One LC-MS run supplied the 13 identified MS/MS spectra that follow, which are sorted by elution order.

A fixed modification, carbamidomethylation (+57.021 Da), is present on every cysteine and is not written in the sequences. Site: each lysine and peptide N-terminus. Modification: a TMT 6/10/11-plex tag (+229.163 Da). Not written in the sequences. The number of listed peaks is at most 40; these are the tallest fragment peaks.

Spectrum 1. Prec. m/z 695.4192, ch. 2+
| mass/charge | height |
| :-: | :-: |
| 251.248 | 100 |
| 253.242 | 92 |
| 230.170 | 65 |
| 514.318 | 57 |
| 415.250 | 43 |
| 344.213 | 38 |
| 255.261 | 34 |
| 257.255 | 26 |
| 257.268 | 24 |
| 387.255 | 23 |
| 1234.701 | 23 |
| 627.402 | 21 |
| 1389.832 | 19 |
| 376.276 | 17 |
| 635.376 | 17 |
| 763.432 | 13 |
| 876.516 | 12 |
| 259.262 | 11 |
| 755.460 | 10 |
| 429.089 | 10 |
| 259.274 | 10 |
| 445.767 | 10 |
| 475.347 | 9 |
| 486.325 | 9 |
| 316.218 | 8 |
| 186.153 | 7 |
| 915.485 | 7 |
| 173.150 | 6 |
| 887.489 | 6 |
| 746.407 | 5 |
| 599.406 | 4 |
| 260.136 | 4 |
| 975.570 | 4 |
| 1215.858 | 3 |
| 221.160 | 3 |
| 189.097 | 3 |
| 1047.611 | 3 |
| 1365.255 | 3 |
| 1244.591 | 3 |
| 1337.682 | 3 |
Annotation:
m/z 376.28: y1
m/z 475.35: y2
m/z 635.38: y3
m/z 763.43: y4
m/z 876.52: y5
m/z 344.21: b1
m/z 415.25: b2
m/z 514.32: b3
m/z 627.40: b4
m/z 755.46: b5
m/z 915.49: b6
m/z 746.41: y4-NH3
m/z 316.22: a1
m/z 387.26: a2
m/z 486.33: a3
m/z 599.41: a4
m/z 1389.83: parent
m/z 230.17: tag ion
Peptide: NAVIQCVK - 0.99
Mods: only the fixed ones | Molecular formula: C55[13C]8H110N14[15N]2O16S | Calculated mass: 1388.8216 Da | Bonds covered: 7 of 7 | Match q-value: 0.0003

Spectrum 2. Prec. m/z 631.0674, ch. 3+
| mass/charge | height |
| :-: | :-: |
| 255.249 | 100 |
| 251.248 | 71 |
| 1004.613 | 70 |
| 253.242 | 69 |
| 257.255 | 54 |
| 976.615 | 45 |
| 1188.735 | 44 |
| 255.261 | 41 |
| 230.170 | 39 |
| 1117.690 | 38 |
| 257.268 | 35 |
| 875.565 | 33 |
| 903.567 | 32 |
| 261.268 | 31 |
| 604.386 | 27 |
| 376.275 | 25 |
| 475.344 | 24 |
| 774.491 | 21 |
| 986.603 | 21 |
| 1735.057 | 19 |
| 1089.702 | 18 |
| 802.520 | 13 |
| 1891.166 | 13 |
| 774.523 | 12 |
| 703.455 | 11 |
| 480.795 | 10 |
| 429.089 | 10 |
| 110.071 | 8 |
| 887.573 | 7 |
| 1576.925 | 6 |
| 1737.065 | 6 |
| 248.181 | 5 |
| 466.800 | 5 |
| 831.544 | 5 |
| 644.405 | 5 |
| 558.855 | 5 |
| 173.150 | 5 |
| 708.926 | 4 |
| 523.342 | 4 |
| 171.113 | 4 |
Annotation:
m/z 376.28: y1
m/z 475.34: y2
m/z 604.39: y3
m/z 703.46: y4
m/z 774.49: y5
m/z 887.57: y6
m/z 802.52: b3
m/z 903.57: b4
m/z 1004.61: b5
m/z 1117.69: b6
m/z 1188.74: b7
m/z 644.41: b8++
m/z 708.93: b9++
m/z 986.60: b5-H2O
m/z 774.52: a3
m/z 875.57: a4
m/z 976.62: a5
m/z 1089.70: a6
m/z 230.17: tag ion
Peptide: KNTTTIAVEVK - 0.99
Mods: only the fixed ones | Molecular formula: C76[13C]12H154N17[15N]3O24 | Calculated mass: 1890.1758 Da | Bonds covered: 8 of 10 | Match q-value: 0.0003

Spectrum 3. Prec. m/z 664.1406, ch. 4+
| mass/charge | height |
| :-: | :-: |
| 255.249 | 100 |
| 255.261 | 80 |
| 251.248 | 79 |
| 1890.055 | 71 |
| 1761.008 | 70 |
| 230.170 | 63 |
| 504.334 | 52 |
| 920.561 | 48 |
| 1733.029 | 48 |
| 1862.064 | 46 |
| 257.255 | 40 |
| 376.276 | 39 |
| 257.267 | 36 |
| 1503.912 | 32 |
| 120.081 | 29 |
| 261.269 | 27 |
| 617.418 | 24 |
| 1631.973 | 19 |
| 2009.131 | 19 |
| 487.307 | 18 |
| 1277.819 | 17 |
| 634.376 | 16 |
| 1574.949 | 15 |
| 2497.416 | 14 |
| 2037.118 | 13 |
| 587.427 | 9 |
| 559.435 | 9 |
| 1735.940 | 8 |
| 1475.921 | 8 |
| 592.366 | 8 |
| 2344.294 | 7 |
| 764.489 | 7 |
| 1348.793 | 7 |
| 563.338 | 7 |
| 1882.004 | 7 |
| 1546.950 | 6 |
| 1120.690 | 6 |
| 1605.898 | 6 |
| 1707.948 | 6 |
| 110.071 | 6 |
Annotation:
m/z 376.28: y1
m/z 504.33: y2
m/z 617.42: y3
m/z 764.49: y4
m/z 587.43: b1
m/z 920.56: b4
m/z 1277.82: b5
m/z 1503.91: b7
m/z 1574.95: b8
m/z 1631.97: b9
m/z 1761.01: b10
m/z 1890.06: b11
m/z 2037.12: b12
m/z 487.31: y2-NH3
m/z 559.44: a1
m/z 1475.92: a7
m/z 1546.95: a8
m/z 1733.03: a10
m/z 1862.06: a11
m/z 2009.13: a12
m/z 120.08: imm(F)
m/z 230.17: tag ion
Peptide: KFADKPEAGEEFIQK - 0.99
Mods: only the fixed ones | Molecular formula: C111[13C]16H201N23[15N]4O33 | Calculated mass: 2652.5298 Da | Bonds covered: 11 of 14 | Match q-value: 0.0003

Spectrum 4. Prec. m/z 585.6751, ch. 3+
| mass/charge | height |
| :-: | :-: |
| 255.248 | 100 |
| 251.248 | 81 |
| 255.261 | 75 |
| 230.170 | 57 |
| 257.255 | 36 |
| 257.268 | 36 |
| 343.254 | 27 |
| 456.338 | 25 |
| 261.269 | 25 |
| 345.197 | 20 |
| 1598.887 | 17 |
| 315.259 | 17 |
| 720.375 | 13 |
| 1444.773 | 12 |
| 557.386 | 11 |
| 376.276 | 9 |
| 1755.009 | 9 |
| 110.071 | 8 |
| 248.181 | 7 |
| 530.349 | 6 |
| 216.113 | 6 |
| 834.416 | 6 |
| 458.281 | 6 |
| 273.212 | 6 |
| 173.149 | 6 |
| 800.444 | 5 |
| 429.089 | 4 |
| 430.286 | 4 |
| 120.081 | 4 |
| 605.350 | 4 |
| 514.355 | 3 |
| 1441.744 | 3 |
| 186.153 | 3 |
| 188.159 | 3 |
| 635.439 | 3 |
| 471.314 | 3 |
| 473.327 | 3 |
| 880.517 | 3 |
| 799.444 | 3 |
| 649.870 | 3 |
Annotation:
m/z 376.28: y1
m/z 345.20: b1
m/z 458.28: b2
m/z 605.35: b3
m/z 720.38: b4
m/z 834.42: b5
m/z 430.29: a2
m/z 1755.01: parent
m/z 120.08: imm(F)
m/z 230.17: tag ion
Peptide: DIFDNMGKK - 0.90
Mods: only the fixed ones | Molecular formula: C70[13C]12H134N15[15N]3O21S | Calculated mass: 1754.0005 Da | Bonds covered: 6 of 8 | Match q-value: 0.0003

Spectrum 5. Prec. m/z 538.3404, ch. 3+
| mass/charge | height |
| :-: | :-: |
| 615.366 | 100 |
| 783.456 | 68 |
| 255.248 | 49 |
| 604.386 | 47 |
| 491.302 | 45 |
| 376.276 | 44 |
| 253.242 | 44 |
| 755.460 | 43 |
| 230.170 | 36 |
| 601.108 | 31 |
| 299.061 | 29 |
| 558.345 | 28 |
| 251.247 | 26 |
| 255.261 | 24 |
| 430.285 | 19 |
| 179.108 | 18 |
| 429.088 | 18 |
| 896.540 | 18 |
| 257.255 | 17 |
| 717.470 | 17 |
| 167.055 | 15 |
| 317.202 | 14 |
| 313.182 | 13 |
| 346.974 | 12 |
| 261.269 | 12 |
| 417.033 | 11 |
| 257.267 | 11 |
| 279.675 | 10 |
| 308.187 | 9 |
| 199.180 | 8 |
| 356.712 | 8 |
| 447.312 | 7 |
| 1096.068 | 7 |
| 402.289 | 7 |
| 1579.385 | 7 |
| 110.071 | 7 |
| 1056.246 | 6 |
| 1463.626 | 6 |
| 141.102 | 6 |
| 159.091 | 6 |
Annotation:
m/z 376.28: y1
m/z 491.30: y2
m/z 604.39: y3
m/z 717.47: y4
m/z 317.20: b1
m/z 430.29: b2
m/z 558.35: b3
m/z 615.37: b4
m/z 783.46: b6
m/z 896.54: b7
m/z 402.29: a2
m/z 755.46: a6
m/z 230.17: tag ion
Peptide: SIQGPAIIIDK - 0.99
Mods: only the fixed ones | Molecular formula: C68[13C]8H131N15[15N]2O20 | Calculated mass: 1611.9965 Da | Bonds covered: 9 of 10 | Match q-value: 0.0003

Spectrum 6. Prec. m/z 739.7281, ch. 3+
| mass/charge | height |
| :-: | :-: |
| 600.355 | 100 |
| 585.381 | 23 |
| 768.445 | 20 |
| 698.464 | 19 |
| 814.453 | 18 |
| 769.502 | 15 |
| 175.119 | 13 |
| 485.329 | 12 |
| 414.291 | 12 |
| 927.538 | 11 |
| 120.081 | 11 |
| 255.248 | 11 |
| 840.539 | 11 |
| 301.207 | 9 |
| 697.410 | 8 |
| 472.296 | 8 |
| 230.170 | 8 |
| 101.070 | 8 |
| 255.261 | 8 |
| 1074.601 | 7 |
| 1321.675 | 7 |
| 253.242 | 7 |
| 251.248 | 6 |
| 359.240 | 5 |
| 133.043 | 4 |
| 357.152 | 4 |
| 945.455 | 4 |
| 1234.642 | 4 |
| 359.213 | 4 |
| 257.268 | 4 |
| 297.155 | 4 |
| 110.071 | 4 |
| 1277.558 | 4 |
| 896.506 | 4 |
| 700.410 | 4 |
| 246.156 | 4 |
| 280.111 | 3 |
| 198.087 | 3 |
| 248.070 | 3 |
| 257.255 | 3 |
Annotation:
m/z 175.12: y1
m/z 246.16: y2
m/z 359.24: y3
m/z 700.41: y6
m/z 814.45: y7
m/z 927.54: y8
m/z 1074.60: y9
m/z 1234.64: y10
m/z 1321.68: y11
m/z 301.21: b1
m/z 414.29: b2
m/z 485.33: b3
m/z 600.36: b4
m/z 697.41: b5
m/z 768.45: b6
m/z 896.51: b7
m/z 248.07: SC internal
m/z 297.16: PAQ internal
m/z 357.15: NNQ internal
m/z 101.07: imm(Q)
m/z 120.08: imm(F)
m/z 133.04: imm(C(cam))
m/z 230.17: tag ion
Peptide: ALADPAQSCFINNQVLAR - 0.99
Mods: only the fixed ones | Molecular formula: C93[13C]4H158N27[15N]O29S | Calculated mass: 2216.1575 Da | Bonds covered: 15 of 17 | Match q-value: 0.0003

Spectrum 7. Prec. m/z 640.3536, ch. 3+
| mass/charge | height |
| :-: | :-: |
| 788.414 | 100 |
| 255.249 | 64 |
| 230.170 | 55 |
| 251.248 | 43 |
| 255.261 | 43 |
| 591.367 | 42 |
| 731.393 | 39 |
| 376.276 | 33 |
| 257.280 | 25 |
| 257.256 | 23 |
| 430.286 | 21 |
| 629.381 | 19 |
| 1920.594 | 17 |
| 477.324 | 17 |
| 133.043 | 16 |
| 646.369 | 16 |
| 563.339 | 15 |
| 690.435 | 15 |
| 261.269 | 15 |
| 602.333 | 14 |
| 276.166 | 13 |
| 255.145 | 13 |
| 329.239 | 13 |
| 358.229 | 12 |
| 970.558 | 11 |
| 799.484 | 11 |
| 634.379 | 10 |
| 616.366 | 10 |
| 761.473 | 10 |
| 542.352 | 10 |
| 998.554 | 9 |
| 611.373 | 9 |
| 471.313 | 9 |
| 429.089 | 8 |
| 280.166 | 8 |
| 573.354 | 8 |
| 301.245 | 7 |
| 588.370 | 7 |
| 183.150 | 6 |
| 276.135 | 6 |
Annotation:
m/z 376.28: y1
m/z 477.32: y2
m/z 591.37: y3
m/z 690.44: y4
m/z 761.47: y5
m/z 329.24: b1
m/z 430.29: b2
m/z 616.37: b3
m/z 731.39: b4
m/z 788.41: b5
m/z 998.55: b7
m/z 573.35: y3-H2O
m/z 301.25: a1
m/z 588.37: a3
m/z 970.56: a7
m/z 133.04: imm(C(cam))
m/z 230.17: tag ion
Peptide: VTWDGPLCAVNTK - 0.99
Mods: only the fixed ones | Molecular formula: C80[13C]8H141N19[15N]2O24S | Calculated mass: 1918.0388 Da | Bonds covered: 11 of 12 | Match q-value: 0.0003

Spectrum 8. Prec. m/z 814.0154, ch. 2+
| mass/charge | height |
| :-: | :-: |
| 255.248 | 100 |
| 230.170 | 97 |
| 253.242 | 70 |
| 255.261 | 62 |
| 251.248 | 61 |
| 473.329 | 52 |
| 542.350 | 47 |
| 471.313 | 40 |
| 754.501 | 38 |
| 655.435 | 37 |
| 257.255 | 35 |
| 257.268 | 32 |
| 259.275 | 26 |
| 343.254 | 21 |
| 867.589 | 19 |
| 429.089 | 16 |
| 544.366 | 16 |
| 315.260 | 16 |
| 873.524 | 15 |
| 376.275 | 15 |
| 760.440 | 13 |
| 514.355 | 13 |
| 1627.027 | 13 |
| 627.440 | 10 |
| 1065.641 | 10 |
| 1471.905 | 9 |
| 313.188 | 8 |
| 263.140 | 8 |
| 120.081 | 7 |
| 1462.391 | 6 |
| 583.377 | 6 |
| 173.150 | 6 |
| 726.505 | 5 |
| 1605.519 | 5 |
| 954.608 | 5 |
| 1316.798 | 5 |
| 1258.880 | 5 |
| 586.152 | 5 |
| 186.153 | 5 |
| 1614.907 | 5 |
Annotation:
m/z 376.28: y1
m/z 473.33: y2
m/z 544.37: y3
m/z 760.44: y5
m/z 873.52: y6
m/z 343.25: b1
m/z 471.31: b2
m/z 542.35: b3
m/z 655.44: b4
m/z 754.50: b5
m/z 867.59: b6
m/z 1065.64: b8-H2O
m/z 315.26: a1
m/z 514.36: a3
m/z 627.44: a4
m/z 726.51: a5
m/z 1627.03: parent
m/z 313.19: QAL internal
m/z 230.17: tag ion
Peptide: LQALVLSEAPK - 0.99
Mods: only the fixed ones | Molecular formula: C69[13C]8H133N15[15N]2O20 | Calculated mass: 1626.0122 Da | Bonds covered: 9 of 10 | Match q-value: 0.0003

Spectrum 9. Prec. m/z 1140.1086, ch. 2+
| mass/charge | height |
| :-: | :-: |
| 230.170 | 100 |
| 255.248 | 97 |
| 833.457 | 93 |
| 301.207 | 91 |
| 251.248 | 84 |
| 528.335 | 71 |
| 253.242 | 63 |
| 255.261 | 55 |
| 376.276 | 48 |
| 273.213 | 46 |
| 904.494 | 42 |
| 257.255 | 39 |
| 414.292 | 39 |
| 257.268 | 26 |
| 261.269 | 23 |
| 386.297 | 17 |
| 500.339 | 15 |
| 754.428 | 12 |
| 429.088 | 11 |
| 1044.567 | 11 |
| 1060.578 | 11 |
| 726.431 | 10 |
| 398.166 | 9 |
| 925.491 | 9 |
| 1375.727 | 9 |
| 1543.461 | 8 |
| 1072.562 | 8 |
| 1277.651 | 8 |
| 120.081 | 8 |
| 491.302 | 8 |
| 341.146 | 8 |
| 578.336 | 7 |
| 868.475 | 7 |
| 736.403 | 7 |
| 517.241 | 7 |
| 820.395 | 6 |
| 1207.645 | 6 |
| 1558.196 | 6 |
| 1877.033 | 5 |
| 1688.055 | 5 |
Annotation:
m/z 376.28: y1
m/z 491.30: y2
m/z 578.34: y3
m/z 736.40: y5
m/z 833.46: y6
m/z 904.49: y7
m/z 1060.58: y9
m/z 1207.65: y10
m/z 301.21: b1
m/z 414.29: b2
m/z 528.34: b3
m/z 754.43: b5
m/z 868.48: b6
m/z 925.49: b7
m/z 1072.56: b8
m/z 1375.73: b11
m/z 273.21: a1
m/z 386.30: a2
m/z 500.34: a3
m/z 726.43: a5
m/z 1044.57: a8
m/z 341.15: NPE internal
m/z 398.17: PENG internal
m/z 120.08: imm(F)
m/z 230.17: tag ion
Peptide: AINPENGFFGVAPGTSDK - 0.99
Mods: only the fixed ones | Molecular formula: C97[13C]8H161N23[15N]2O31 | Calculated mass: 2278.1999 Da | Bonds covered: 14 of 17 | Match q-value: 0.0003

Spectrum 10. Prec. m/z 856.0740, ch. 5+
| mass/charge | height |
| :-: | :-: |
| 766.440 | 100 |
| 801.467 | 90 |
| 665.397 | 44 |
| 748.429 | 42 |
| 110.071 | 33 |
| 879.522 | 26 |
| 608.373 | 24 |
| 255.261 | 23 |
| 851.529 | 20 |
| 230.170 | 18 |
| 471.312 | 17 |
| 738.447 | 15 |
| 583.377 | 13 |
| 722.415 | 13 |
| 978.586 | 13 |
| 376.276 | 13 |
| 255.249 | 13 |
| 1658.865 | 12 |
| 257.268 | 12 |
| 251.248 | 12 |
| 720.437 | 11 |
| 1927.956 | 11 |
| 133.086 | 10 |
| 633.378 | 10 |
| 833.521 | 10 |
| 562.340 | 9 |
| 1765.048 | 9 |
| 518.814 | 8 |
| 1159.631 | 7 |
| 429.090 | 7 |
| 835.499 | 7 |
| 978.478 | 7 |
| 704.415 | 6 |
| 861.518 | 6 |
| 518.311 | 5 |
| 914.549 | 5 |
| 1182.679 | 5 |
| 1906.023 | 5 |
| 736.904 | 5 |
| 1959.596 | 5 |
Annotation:
m/z 376.28: y1
m/z 562.34: y3
m/z 633.38: y4
m/z 704.42: y5
m/z 801.47: y6
m/z 914.55: y7
m/z 471.31: b2
m/z 608.37: b3
m/z 665.40: b4
m/z 766.44: b5
m/z 879.52: b6
m/z 978.59: b7
m/z 518.31: b8++
m/z 1182.68: b9
m/z 1765.05: b13
m/z 748.43: b5-H2O
m/z 861.52: b6-H2O
m/z 738.45: a5
m/z 851.53: a6
m/z 583.38: PGAK internal
m/z 110.07: imm(H)
m/z 230.17: tag ion
Peptide: LQHGTIVGFPGAKPYEGSILEADCHILIPAAGEK - 0.90
Mods: only the fixed ones | Molecular formula: C186[13C]12H314N45[15N]3O54S | Calculated mass: 4275.3334 Da | Bonds covered: 15 of 33 | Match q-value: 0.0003

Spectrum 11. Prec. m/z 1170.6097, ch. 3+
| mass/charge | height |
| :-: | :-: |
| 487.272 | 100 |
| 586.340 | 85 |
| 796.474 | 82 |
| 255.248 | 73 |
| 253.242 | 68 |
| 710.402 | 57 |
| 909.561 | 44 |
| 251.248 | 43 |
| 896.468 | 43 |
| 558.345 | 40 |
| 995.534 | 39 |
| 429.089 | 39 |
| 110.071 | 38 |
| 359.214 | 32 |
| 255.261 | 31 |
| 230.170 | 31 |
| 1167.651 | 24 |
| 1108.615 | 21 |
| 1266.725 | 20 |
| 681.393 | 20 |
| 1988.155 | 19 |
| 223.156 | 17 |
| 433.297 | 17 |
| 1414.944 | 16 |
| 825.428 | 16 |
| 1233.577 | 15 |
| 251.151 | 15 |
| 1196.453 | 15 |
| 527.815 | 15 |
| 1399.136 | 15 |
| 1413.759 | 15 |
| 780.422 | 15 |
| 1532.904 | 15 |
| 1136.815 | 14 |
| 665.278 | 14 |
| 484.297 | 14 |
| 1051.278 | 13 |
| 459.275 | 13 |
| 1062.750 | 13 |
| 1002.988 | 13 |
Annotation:
m/z 433.30: y2
m/z 710.40: y5
m/z 825.43: y6
m/z 896.47: y7
m/z 995.53: y8
m/z 1108.62: y9
m/z 359.21: b1
m/z 487.27: b2
m/z 586.34: b3
m/z 796.47: b5
m/z 909.56: b6
m/z 1167.65: b9
m/z 1266.73: b10
m/z 459.28: a2
m/z 558.35: a3
m/z 223.16: HI-CO internal
m/z 251.15: HI internal
m/z 110.07: imm(H)
m/z 230.17: tag ion
Peptide: EQVPILGSNVACGLAFTDYHIVADGYGGK - 0.90
Mods: only the fixed ones | Molecular formula: C152[13C]8H247N37[15N]2O47S | Calculated mass: 3508.8066 Da | Bonds covered: 13 of 28 | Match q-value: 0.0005

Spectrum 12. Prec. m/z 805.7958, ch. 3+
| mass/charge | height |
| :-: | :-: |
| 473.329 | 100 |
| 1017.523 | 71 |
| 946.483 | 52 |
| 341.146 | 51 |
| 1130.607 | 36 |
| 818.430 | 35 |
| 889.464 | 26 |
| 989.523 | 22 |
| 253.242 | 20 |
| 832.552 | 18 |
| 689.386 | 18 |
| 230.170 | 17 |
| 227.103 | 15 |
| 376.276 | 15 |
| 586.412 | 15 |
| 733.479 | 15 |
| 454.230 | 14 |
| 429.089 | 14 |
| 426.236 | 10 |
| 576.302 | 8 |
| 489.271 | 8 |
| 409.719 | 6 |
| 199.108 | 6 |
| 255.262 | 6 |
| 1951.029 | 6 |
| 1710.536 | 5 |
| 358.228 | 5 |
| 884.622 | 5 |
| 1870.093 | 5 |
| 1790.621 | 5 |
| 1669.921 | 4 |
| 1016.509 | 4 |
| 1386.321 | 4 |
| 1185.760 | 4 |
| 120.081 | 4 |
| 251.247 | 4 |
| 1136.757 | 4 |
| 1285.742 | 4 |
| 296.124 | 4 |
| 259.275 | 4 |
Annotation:
m/z 376.28: y1
m/z 473.33: y2
m/z 586.41: y3
m/z 733.48: y4
m/z 832.55: y5
m/z 358.23: b1
m/z 489.27: b2
m/z 576.30: b3
m/z 689.39: b4
m/z 818.43: b5
m/z 889.46: b6
m/z 946.48: b7
m/z 1017.52: b8
m/z 1130.61: b9
m/z 989.52: a8
m/z 199.11: PE-CO internal
m/z 227.10: PE internal
m/z 341.15: PEN internal
m/z 454.23: LPEN internal
m/z 120.08: imm(F)
m/z 230.17: tag ion
Peptide: QMSLEAGALPENIVFLPK - 0.99
Mods: only the fixed ones | Molecular formula: C105[13C]8H185N23[15N]2O30S | Calculated mass: 2414.3649 Da | Bonds covered: 14 of 17 | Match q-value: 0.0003

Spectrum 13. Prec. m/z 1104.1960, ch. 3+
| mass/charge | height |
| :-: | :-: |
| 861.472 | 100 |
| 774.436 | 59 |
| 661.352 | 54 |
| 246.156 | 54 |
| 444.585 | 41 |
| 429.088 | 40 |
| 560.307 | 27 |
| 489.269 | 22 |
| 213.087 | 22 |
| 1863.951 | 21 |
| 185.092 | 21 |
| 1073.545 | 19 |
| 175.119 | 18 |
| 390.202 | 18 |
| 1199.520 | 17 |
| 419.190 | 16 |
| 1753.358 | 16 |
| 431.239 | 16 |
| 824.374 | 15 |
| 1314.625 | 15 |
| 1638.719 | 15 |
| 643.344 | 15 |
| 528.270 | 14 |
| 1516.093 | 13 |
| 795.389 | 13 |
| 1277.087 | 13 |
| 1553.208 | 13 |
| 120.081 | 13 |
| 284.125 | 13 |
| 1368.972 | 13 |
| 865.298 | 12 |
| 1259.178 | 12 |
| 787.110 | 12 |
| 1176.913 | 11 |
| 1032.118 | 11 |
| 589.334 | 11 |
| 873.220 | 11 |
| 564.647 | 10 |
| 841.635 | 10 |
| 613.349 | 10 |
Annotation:
m/z 175.12: y1
m/z 246.16: y2
m/z 824.37: y7
m/z 1199.52: y10
m/z 390.20: b1
m/z 489.27: b2
m/z 560.31: b3
m/z 661.35: b4
m/z 774.44: b5
m/z 861.47: b6
m/z 1073.55: b8
m/z 643.34: b4-H2O
m/z 185.09: SP internal
m/z 213.09: PD internal
m/z 284.13: PDA internal
m/z 419.19: PSYA internal
m/z 120.08: imm(F)
Peptide: CVATLSPDATSTPSYAFINNFGCFVDAR - 0.90
Mods: only the fixed ones | Molecular formula: C143[13C]4H221N36[15N]O46S2 | Calculated mass: 3309.5637 Da | Bonds covered: 11 of 27 | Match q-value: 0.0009

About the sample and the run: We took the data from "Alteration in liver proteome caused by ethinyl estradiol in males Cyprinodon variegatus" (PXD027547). Sample origin: Cyprinodon variegatus. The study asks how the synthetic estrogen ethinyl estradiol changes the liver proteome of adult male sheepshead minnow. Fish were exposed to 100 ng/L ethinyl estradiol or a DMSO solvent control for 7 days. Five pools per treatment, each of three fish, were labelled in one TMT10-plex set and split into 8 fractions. Recorded for this sample: run type: fraction series; material: liver; sex: male; TMT mix: 5 ethinyl estradiol 100 ng/L pools and 5 solvent control (DMSO) pools; time: 7 days exposure. Enzyme: trypsin. Mass spectrometer: LTQ Orbitrap Elite.